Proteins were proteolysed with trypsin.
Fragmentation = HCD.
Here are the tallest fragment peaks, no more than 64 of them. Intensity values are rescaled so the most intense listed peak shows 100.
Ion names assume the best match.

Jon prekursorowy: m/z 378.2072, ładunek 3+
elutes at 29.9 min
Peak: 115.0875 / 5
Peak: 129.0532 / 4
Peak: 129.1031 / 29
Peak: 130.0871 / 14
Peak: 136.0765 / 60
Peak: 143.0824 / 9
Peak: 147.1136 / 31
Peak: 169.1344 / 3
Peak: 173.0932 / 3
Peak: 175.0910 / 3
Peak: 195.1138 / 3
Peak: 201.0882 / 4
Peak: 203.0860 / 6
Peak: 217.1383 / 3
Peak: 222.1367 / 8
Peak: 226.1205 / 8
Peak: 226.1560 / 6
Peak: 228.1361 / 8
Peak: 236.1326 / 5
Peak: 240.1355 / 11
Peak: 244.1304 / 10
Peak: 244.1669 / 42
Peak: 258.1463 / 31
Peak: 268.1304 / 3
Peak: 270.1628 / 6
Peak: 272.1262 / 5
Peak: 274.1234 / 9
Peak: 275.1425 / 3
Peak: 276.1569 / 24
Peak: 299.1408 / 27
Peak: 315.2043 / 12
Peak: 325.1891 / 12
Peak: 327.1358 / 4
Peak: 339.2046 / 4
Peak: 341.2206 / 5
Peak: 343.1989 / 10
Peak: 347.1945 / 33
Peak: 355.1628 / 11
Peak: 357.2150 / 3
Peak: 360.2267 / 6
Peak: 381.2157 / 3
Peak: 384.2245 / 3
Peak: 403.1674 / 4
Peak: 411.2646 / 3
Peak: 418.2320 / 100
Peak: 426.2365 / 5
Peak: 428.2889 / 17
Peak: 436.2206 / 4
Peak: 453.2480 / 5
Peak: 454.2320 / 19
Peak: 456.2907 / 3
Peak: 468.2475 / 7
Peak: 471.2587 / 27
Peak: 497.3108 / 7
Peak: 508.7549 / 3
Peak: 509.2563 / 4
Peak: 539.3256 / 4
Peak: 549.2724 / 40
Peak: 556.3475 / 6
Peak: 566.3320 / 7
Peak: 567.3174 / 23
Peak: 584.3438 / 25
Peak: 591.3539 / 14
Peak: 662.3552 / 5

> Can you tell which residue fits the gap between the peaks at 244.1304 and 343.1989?
For a gap of 99.0685, the match is valine (V), with residue mass 99.0684.

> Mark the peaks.
115.0875  int(AA-CO)
129.1031  y1-H2O
130.0871  y1-NH3
143.0824  int(AA)
147.1136  y1
173.0932  int(AE-CO)
175.0910  int(MA-CO)
201.0882  int(AE)
203.0860  int(MA)
226.1205  b2-H2O
228.1361  int(VQ)
236.1326  b4++
244.1304  b2
258.1463  y2-H2O
272.1262  int(AAE)
274.1234  int(MAA)
275.1425  y5++
276.1569  y2
315.2043  a3
325.1891  b3-H2O
341.2206  int(VQL)
343.1989  b3
347.1945  y3
403.1674  int(MAAE)
418.2320  y4
453.2480  b4-H2O
454.2320  b4-NH3
471.2587  b4
549.2724  y5
556.3475  a5
566.3320  b5-H2O
567.3174  b5-NH3
584.3438  b5
662.3552  y6

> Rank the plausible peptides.
DKVQLMAAEK (99%)

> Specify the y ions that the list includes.
y1, y2, y3, y4, y5 and y6.